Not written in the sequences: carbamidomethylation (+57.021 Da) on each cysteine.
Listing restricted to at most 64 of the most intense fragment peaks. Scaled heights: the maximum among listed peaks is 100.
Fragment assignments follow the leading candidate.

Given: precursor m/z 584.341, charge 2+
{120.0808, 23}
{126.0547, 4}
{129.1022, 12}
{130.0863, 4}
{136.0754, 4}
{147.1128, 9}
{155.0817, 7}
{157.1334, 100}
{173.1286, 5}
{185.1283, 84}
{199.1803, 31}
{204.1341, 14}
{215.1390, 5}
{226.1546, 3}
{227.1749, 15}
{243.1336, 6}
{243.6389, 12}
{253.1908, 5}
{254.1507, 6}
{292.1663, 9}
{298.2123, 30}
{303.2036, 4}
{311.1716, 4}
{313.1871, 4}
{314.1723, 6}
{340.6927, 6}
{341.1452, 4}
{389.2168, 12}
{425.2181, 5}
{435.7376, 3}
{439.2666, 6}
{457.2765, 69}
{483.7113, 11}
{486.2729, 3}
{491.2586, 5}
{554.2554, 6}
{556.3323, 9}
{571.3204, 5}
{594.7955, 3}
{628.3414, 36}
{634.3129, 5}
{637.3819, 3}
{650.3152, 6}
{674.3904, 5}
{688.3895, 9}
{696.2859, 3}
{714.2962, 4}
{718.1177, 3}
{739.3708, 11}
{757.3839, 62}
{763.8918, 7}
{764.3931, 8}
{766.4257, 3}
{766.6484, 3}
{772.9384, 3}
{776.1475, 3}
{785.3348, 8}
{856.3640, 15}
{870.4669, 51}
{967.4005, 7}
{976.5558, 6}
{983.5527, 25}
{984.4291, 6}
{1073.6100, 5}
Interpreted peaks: y1-H2O = 129.10; y1-NH3 = 130.09; y1 = 147.11; int(PG) = 155.08; a2 = 157.13; b2 = 185.13; int(IL-CO) = 199.18; y2 = 204.13; int(LE-CO) = 215.14; int(IL) = 227.17; int(LE) = 243.13; int(PGV) = 254.15; b3 = 298.21; y3 = 303.20; int(PGVG) = 311.17; y9++ = 435.74; y5 = 457.28; y6 = 571.32; y7 = 628.34; y8-H2O = 739.37; y8 = 757.38; y9 = 870.47; y10 = 983.55
Best match: AILLEGNPGVGK
Confidence: almost certain
PTMs: none
Formula: C52H90N14O16
Theoretical neutral mass: 1166.6659 Da
Share of listed intensity explained: 70%
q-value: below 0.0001
Protein match: Midasin (LOC113494871, A0A7E5VLK3)
Protein's organism: Trichoplusia ni
Observed mass: 1166.667 Da
Residues whose order the peaks leave open: A1-I2, P8-G9

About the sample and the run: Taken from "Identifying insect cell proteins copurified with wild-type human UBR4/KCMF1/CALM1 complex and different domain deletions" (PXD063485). Taxon: Trichoplusia ni. Sample conditions: strain: High Five cells; material: purified recombinant human UBR4/KCMF1/CALM1 complex with copurified insect proteins; extract: HisTrap affinity and size-exclusion purification. Proteins were cut into peptides with trypsin. Spectra were acquired by HCD fragmentation; the instrument was Orbitrap Exploris 480.